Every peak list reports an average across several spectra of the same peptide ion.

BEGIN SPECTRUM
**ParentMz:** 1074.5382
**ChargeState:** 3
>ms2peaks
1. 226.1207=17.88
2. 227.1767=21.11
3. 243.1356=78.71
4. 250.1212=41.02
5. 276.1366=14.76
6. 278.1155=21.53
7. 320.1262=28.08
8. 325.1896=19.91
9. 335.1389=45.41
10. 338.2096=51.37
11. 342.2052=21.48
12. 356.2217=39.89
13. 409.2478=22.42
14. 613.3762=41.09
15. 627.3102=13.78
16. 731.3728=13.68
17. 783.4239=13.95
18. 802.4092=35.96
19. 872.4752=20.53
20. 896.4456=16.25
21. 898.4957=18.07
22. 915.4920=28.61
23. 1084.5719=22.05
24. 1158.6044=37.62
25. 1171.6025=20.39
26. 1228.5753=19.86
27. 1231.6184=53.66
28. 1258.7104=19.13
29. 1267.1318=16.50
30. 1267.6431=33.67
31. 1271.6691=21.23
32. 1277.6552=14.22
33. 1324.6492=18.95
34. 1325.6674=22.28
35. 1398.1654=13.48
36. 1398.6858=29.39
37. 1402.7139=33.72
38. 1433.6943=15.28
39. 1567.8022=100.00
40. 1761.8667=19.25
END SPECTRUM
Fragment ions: {"y8+": 872.4752, "y10+": 1084.5719, "y11+": 1171.6025, "y15+": 1567.8022, "y16+": 1761.8667, "y22++": 1231.6184, "y23++": 1267.1318, "y24++": 1324.6492, "y25++": 1398.1654, "y26++": 1433.6943, "b2+": 243.1356, "b3+": 356.2217, "y12-NH3++": 627.3102, "b3-H2O+": 338.2096, "b4-H2O+": 409.2478, "int(LL)": 227.1767, "int(LDL)": 342.2052, "y23++ 13C": 1267.6431, "y25++ 13C": 1398.6858}
Peptide call: ELLAFDAPDLDLFH(cam)PAEVSPDEAIELAAR (75%); alternatively ELLAFDAPD(cam)LDLFHPAEVSPDEAIELAAR (5%); alternatively ELLAFDAPDLD(cam)LFHPAEVSPDEAIELAAR (5%)
The fragments leave the site open.
From protein: Metalloprotease PmbA (pmbA, P0AFK0)
Residues: 115-143
Organism: Escherichia coli

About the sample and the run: Organism(s): Escherichia coli. Method used for fragmentation: HCD.